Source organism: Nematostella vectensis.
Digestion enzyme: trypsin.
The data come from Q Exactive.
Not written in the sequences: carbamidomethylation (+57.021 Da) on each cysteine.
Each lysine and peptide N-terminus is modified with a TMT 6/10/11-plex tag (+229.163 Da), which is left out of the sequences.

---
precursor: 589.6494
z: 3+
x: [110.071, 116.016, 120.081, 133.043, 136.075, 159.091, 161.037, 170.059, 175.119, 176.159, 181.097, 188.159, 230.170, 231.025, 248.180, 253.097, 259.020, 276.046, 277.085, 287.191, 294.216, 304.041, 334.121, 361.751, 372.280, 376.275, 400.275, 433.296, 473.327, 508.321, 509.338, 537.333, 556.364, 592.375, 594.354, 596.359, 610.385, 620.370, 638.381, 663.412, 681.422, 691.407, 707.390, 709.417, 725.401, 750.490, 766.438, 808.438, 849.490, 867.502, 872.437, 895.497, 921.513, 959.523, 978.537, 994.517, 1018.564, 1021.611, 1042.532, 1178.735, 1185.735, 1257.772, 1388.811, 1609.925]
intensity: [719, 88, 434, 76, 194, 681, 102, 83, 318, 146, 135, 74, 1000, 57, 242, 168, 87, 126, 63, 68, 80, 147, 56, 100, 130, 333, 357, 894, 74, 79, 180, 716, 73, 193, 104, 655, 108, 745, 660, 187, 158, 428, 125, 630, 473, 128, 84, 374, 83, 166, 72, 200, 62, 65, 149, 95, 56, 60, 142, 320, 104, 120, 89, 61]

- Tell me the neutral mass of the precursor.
  1765.926 Da, the result of (m/z minus 1.00728) times 3.

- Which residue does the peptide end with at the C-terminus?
  The residue is lysine (K).

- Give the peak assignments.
  H immonium (110.071), Y immonium (136.075), W immonium (159.091), tag ion (230.170), int(M(+15.99)E) (277.085), b1 (287.191), int(WM(+15.99)) (334.121), a2 (372.280), y1 (376.275), b2 (400.275), y2 (433.296), a3 (509.338), b3 (537.333), y3 (596.359), a4 (610.385), b4-H2O (620.370), b4 (638.381), a5 (681.422), b5-H2O (691.407), y4-H2O (707.390), b5 (709.417), y4 (725.401), y5-CH4SO (808.438), a6 (867.502), y5 (872.437), b6 (895.497), b7-CH4SO (978.537), y6-CH4SO (994.517), b7 (1042.532)

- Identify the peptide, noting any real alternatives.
  GLHTAWM(+15.99)EYGK 0.99

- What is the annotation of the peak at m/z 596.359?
  Assignment for m/z 596.359: y3, i.e. the last 3 residues (YGK), charge 1+.

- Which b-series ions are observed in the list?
  b1, b2, b3, b4, b5, b6 and b7.